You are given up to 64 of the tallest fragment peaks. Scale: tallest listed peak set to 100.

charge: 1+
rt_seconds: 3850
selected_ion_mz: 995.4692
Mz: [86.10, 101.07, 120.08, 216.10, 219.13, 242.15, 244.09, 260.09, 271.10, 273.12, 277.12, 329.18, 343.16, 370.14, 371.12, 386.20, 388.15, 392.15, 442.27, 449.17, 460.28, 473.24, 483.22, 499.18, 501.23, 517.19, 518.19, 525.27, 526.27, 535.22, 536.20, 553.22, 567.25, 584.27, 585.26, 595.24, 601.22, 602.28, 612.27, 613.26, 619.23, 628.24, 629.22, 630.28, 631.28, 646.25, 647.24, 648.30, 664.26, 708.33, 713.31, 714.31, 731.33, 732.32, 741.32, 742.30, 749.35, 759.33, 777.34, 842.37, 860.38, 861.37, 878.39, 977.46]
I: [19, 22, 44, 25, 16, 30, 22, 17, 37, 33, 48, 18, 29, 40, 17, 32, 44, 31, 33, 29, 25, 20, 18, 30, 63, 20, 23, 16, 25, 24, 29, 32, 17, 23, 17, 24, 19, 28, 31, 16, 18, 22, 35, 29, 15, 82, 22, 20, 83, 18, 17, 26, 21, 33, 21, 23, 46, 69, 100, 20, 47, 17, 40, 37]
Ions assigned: y2 = 219.13, y4 = 460.28, b2 = 277.12, b3 = 392.15, b4 = 449.17, b5 = 536.20, b6 = 664.26, b7 = 777.34, b8 = 878.39, y4-H2O = 442.27, b5-H2O = 518.19, b6-H2O = 646.25, b7-H2O = 759.33, b8-H2O = 860.38, b8-NH3 = 861.37, a7 = 749.35, precursor-H2O = 977.46, internal SQ = 216.10, internal QL = 242.15, internal DGS = 260.09, internal GSQ = 273.12, internal SQL = 329.18, internal GSQL = 386.20, internal DGSQ = 388.15, imm(L/I) = 86.10, imm(Q) = 101.07, imm(F) = 120.08
Peptide call: FEDGSQLTV (firm)
Mods: none | Mass error: +1.2 ppm | Cleavages seen: 7 of 8 | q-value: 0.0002 | Protein: Lysine-specific demethylase 4B (KDM4B, O94953) | Species: Homo sapiens | Neutral mass: 994.462 Da | Residues the ladder does not order: F1-E2

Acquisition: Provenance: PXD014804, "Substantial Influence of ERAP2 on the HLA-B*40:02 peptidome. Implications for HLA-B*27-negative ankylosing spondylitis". Source organism: Homo sapiens. Digestion protocol: none (no protease). MS/MS on Q Exactive, fragmentation by HCD.